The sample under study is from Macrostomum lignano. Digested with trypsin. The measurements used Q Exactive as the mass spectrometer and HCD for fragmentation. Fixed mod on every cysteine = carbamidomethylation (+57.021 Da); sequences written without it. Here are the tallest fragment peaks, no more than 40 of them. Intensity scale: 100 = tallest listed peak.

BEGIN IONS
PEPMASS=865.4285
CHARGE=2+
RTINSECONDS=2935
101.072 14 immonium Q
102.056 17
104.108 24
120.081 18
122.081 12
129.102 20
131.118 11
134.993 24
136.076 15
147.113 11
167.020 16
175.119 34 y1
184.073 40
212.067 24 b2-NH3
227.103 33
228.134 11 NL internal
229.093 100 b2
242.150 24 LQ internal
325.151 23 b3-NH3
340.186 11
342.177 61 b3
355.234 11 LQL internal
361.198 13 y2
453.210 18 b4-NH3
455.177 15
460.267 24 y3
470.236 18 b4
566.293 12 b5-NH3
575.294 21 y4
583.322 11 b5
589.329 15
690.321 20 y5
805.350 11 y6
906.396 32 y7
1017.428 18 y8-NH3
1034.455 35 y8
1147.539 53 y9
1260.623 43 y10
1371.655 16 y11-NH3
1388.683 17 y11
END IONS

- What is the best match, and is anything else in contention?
  1. NNLQLLQTDDDVWR - near certain

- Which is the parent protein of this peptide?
  ANK_REP_REGION domain-containing protein (A0A1I8IA76), residues 120 to 133 (other genes whose proteins hold it: 4).

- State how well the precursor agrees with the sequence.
  The calculated m/z comes out at 865.4288, for an error of -0.4 ppm.